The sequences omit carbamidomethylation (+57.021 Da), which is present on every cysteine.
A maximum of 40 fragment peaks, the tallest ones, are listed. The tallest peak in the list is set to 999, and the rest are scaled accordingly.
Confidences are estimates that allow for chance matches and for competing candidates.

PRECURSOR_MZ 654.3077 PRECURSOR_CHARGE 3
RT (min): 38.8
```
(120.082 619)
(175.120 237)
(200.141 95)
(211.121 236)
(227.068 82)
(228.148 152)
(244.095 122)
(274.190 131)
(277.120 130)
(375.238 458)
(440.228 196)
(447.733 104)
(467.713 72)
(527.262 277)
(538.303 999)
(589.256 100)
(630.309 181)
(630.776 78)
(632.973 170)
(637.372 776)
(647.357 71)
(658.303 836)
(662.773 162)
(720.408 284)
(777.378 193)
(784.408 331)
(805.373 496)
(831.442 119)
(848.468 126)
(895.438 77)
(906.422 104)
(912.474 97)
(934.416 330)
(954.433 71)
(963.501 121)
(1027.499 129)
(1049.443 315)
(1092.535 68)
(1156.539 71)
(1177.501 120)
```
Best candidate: ARPDSMFEDQM(ox)VYTVR
Confidence: 99%
Competing matches: none close
Calculated monoisotopic mass: 1959.8819 Da | Explained intensity: 94% | Protein match: Amidophosphoribosyltransferase (PPAT, Q06203) | Organism: Homo sapiens | Neutral mass: 1959.901 Da | Residues the ladder does not order: A1-R2, P3-D4
Assigned peaks:
```
(120.082 619) (imm. F)
(175.120 237) (y1+)
(200.141 95) (none)
(211.121 236) (b2-NH3+)
(227.068 82) (none)
(228.148 152) (b2+)
(244.095 122) (DQ internal)
(274.190 131) (y2+)
(277.120 130) (FE internal)
(375.238 458) (y3+)
(440.228 196) (b4+)
(447.733 104) (y7-H2O++)
(467.713 72) (b8++)
(527.262 277) (b5+)
(538.303 999) (y4+)
(589.256 100) (b10++)
(630.309 181) (a6+)
(630.776 78) (none)
(632.973 170) (precursor-CH4SO+++)
(637.372 776) (y5+)
(647.357 71) (none)
(658.303 836) (b6+)
(662.773 162) (b11++)
(720.408 284) (y6-CH4SO+)
(777.378 193) (a7+)
(784.408 331) (y6+)
(805.373 496) (b7+)
(831.442 119) (none)
(848.468 126) (y7-CH4SO+)
(895.438 77) (y7-NH3+)
(906.422 104) (a8+)
(912.474 97) (y7+)
(934.416 330) (b8+)
(954.433 71) (none)
(963.501 121) (y8-CH4SO+)
(1027.499 129) (y8+)
(1049.443 315) (b9+)
(1092.535 68) (y9-CH4SO+)
(1156.539 71) (y9+)
(1177.501 120) (b10+)
```

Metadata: Sample: Homo sapiens. MS/MS fragmentation: HCD.